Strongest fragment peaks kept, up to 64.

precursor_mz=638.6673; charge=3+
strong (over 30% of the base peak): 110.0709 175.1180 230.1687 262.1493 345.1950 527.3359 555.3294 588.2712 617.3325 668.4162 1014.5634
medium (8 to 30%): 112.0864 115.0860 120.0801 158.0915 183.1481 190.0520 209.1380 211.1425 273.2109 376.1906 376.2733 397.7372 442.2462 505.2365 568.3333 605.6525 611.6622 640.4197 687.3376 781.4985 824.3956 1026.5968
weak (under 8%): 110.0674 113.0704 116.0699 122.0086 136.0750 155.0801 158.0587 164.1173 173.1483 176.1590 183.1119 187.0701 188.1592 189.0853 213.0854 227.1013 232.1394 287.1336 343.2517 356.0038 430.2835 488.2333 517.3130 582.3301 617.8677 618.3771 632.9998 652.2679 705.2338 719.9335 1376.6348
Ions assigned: 175.1180 is y1 +R; 232.1394 is y2 +G; 376.1906 is y4 +GS; 505.2365 is y5 +E; 652.2679 is y6 +M[+15.9949]; 345.1950 is b1 +[+229.1629]-D; 442.2462 is b2 +P; 555.3294 is b3 +L; 668.4162 is b4 +L; 781.4985 is b5 +L; 1026.5968 is b8 +SGT; 582.3301 is b9^2 +H; 158.0915 is y1-17; 588.2712 is y6-64; 687.3376 is y7-64; 824.3956 is y8-64; 527.3359 is a3; 640.4197 is a4; 617.3325 is precursor-64^3; 183.1481 is int(PL-28); 187.0701 is int(EG); 211.1425 is int(PL); 110.0709 is H immonium; 112.0864 is R-17 immonium; 230.1687 is cleaved tag
Candidate: [+229.1629]-DPLLLSGTHVM[+15.9949]EGSGR - 99%
Modifications: a TMT 6/10/11-plex tag on the N-terminus and oxidation on M11; Chemical formula: C78[13C]4H137N22[15N]O27S; Monoisotopic mass: 1912.9880 Da; Explained intensity: 64%; Neutral mass: 1912.980 Da

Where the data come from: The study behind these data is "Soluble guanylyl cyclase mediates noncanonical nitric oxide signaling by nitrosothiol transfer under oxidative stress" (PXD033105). Organisms in this study: Mus musculus and Rattus norvegicus. The study asks how soluble guanylyl cyclase (GC1) alpha subunit transfers nitrosothiols to other proteins (transnitrosation) under oxidative stress, including to oxidized thioredoxin 1 and RhoA. Cysteine S-nitrosation targets were identified by TMT-labelled quantitative proteomics with biotin-switch enrichment of modified peptides. Protease for the digest: trypsin. Acquisition instrument: Q Exactive HF.